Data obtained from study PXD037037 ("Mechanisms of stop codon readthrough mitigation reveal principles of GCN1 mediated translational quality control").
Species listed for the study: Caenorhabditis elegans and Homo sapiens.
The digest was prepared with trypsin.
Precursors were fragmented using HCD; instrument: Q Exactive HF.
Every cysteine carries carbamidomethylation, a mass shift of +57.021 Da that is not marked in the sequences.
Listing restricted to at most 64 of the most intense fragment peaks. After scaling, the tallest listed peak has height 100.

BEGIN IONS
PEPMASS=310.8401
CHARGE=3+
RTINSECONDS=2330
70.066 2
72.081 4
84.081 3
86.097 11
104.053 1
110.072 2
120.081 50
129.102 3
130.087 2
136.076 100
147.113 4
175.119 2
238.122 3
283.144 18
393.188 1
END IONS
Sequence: LESFHVAK (weak)
Identified fragments: 72.081 immonium V; 84.081 immonium K-NH3; 86.097 immonium L/I; 110.072 immonium H; 120.081 immonium F; 129.102 y1-H2O; 130.087 y1-NH3; 147.113 y1